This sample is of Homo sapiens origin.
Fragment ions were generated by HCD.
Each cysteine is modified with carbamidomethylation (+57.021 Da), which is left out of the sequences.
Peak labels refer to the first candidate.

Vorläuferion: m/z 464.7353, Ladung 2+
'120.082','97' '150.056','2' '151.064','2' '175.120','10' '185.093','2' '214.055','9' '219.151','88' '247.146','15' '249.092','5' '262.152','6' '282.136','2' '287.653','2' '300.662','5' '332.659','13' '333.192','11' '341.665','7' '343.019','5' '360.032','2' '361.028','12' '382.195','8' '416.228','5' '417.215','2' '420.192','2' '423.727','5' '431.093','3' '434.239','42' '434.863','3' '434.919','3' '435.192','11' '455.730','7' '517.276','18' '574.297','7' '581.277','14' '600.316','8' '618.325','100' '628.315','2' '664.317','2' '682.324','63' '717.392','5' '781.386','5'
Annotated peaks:
y6-CH4SO 618.33
immonium F 120.08
a2 219.15
y6 682.32
y4 434.24
y5-CH4SO 517.28
b2 247.15
y5 581.28
y6-H2O++ 332.66
y3 333.19
y1 175.12
y7-H2O++ 382.20
p-H2O++ 455.73
y6++ 341.67
y2 262.15
y4-H2O 416.23
y7-CH4SO 717.39
y7 781.39
int. TM(ox) 249.09
y5-H2O++ 282.14
y6-H2O 664.32
y4-NH3 417.22
Top hit: FVTM(ox)TASR (0.99)
Modified residues: oxidation on M4 | Monoisotopic mass: 927.4484 Da | Explained intensity: 86% | Backbone bonds with an ion: 7 of 7 | Species: Homo sapiens | Observed mass: 927.456 Da